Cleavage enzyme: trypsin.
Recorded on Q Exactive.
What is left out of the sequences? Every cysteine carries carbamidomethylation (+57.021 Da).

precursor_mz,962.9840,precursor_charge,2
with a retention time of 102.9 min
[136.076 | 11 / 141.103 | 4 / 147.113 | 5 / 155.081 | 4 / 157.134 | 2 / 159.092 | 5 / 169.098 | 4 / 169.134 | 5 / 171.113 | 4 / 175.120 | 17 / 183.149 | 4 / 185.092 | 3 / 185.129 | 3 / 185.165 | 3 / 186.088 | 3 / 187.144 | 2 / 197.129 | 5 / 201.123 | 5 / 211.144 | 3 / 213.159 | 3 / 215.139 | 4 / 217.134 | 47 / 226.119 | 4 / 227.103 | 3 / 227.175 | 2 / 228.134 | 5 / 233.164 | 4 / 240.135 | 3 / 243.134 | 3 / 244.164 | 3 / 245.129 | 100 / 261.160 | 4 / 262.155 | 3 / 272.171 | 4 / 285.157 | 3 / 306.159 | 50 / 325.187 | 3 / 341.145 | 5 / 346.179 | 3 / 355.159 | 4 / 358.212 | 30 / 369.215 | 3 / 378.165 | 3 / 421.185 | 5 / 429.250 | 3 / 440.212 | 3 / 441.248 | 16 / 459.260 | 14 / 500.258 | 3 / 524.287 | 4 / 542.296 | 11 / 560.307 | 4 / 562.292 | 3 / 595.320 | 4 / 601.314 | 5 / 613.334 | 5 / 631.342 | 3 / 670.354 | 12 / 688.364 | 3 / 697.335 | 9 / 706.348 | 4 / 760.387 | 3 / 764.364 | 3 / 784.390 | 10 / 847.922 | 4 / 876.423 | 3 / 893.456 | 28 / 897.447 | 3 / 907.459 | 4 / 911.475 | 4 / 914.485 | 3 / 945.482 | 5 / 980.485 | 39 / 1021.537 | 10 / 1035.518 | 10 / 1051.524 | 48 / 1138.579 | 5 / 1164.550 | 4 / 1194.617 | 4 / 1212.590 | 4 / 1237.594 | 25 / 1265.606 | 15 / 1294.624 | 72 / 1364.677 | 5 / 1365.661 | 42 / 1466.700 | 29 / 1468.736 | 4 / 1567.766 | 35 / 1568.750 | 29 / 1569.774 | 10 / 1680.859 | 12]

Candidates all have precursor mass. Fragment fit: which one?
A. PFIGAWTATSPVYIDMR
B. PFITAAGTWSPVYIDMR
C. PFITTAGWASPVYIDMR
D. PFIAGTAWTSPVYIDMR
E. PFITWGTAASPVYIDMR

Option C. Matches among the b and y ions: 12 for A, 14 for B, 20 for C, 13 for D and 15 for E.

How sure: almost certain
Assignments:
  136.08 Y immonium
  159.09 W immonium
  169.13 int. PV-CO
  175.12 y1
  185.09 int. SP
  187.14 int. IT-CO
  197.13 int. PV
  215.14 int. IT
  217.13 a2
  233.16 int. FI-CO
  245.13 b2
  261.16 int. FI
  306.16 y2
  358.21 b3
  421.19 y3
  441.25 b4-H2O
  459.26 b4
  542.30 b5-H2O
  560.31 b5
  613.33 b6-H2O
  631.34 b6
  670.35 b7-H2O
  688.36 b7
  697.34 y5
  784.39 y14^2
  876.42 y7-NH3
  893.46 y7
  945.48 b9
  980.49 y8
  1051.52 y9
  1237.59 y10
  1294.62 y11
  1365.66 y12
  1466.70 y13
  1567.77 y14